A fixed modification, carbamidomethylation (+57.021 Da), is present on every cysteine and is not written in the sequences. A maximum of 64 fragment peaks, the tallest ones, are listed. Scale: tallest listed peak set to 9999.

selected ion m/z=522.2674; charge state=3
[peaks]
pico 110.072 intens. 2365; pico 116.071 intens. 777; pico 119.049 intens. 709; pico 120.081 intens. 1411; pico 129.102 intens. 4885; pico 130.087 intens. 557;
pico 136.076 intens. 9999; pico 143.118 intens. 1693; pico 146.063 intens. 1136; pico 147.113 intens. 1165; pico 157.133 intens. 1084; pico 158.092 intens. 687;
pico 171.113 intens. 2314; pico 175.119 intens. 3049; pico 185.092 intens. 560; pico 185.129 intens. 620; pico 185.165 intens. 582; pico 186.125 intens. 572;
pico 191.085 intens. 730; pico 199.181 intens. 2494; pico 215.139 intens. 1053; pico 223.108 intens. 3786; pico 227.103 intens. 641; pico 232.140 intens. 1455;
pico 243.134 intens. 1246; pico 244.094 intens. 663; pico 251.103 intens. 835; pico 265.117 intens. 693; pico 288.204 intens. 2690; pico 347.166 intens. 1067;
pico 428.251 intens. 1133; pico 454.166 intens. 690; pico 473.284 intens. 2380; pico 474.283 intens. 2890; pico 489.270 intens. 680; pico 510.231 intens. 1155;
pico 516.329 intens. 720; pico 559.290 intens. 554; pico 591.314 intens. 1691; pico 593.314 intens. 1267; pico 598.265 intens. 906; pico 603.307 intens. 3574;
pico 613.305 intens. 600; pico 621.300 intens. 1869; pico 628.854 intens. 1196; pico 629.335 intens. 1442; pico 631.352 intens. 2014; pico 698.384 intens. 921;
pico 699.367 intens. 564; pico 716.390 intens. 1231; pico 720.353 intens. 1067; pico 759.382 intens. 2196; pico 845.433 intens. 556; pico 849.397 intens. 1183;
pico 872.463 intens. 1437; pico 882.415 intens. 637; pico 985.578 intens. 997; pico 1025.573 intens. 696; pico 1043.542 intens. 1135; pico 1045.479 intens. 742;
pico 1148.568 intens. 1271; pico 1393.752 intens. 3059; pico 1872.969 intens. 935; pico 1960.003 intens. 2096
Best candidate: KALDYEELNENVK, probability 99%
Modifications: none
Calculated mass: 1563.7781 Da
Error: +1.5 ppm
Cleavages seen: 7 of 12
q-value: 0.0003
Taxon: Brachypodium distachyon
Assignments: y1 = 147.113; y4 = 489.270; y5 = 603.307; y6 = 716.390; y7 = 845.433; b4 = 428.251; b5 = 591.314; b6 = 720.353; b7 = 849.397; y1-H2O = 129.102; y1-NH3 = 130.087; y6-H2O = 698.384; y6-NH3 = 699.367; immonium Y = 136.076

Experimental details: The sample was obtained from Brachypodium distachyon. Conditions of this sample: material: leaf; health: healthy; extract: co-immunoprecipitation eluate, in-gel trypsin digest. The proteins had been digested by trypsin. Which instrument? Q Exactive HF. Where isotope peaks gave a fragment's charge, it was converted to its singly charged m/z.